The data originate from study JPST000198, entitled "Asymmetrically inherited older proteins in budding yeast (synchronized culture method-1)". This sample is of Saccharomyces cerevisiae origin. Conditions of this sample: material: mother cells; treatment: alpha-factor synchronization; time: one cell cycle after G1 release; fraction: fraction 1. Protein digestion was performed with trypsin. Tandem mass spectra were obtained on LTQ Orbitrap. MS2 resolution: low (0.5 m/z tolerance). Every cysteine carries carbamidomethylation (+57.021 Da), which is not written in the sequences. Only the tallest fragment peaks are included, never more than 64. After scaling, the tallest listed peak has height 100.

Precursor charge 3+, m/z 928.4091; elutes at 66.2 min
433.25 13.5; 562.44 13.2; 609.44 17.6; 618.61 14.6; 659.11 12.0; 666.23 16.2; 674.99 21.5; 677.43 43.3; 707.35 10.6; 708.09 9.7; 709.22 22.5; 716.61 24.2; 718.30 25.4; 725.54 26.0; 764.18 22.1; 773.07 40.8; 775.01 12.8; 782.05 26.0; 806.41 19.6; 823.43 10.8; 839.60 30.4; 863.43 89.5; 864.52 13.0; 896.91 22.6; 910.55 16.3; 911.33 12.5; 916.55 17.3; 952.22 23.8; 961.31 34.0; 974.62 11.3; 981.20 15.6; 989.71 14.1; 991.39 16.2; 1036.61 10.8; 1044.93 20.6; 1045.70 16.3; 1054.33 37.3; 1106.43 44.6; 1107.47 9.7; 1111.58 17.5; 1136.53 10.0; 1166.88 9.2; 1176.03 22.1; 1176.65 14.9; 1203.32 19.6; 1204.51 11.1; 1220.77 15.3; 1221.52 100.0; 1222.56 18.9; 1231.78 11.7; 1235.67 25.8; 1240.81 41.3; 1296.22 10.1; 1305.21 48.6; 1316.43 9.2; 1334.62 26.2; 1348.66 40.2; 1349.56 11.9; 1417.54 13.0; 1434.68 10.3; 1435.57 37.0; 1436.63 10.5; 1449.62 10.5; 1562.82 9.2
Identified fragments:
ion	m/z
y(3)	433.25
y(4)	562.44
b(11)^2	618.61
b(12)^2	674.99
y(5)	677.43
b(13)-H2O^2	716.61
y(12)^2	718.30
b(13)^2	725.54
b(14)-H2O^2	773.07
y(13)^2	775.01
b(14)^2	782.05
y(6)	806.41
b(7)	823.43
b(15)^2	839.60
y(7)	863.43
y(7)+i	864.52
b(16)^2	896.91
b(17)-H2O^2	952.22
b(17)^2	961.31
y(17)^2 or b(18)-NH3^2	981.20
b(18)^2	989.71
y(8)	991.39
b(19)^2	1054.33
y(9)	1106.43
y(9)+i	1107.47
b(20)^2	1111.58
b(10)	1136.53
b(21)^2	1176.03
y(10)	1221.52
y(10)+i	1222.56
b(22)-H2O^2	1231.78
b(11)	1235.67
b(22)^2	1240.81
b(23)-H2O^2	1296.22
b(23)^2	1305.21
y(11)	1334.62
b(12)	1348.66
b(12)+i	1349.56
y(12)	1435.57
y(12)+i	1436.63
b(13)	1449.62
b(14)	1562.82
Call: KYTSNDNPDTVITIDDQGEDEEER
Certainty: 99%
Next best: n/a
Modifications: none
Bonds covered: 15 of 23
Protein's organism: Saccharomyces cerevisiae
Order taken from the database: K1-N7, P8-T10